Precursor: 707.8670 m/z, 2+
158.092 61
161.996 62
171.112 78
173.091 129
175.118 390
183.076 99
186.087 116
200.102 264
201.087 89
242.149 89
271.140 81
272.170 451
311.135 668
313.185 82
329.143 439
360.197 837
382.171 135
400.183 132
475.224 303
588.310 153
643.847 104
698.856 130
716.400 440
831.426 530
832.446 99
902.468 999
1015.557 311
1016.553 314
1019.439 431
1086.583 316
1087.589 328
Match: EAQALADKLDGQR - 99%
Modifications: none
Chemical formula: C58H99N19O22
Monoisotopic mass: 1413.7212 Da
Mass error: -1.2 ppm
Precursor neutral mass: 1413.719 Da
Stretches of unproven order: E1-A2, G11-Q12
Identified fragments:
m/z 175.118: y1
m/z 360.197: y3
m/z 475.224: y4
m/z 588.310: y5
m/z 716.400: y6
m/z 831.426: y7
m/z 902.468: y8
m/z 1015.557: y9
m/z 1086.583: y10
m/z 201.087: b2
m/z 329.143: b3
m/z 400.183: b4
m/z 158.092: y1-NH3
m/z 183.076: b2-H2O
m/z 311.135: b3-H2O
m/z 382.171: b4-H2O
m/z 173.091: a2
m/z 698.856: precursor-H2O²⁺
m/z 186.087: int(GQ)
m/z 200.102: int(AQ)
m/z 271.140: int(AQA)
m/z 313.185: int(QAL)
m/z 1016.553: y9 iso1
m/z 1087.589: y10 iso1

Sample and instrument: Digested with trypsin. The mass spectrometer used for acquisition was Q Exactive.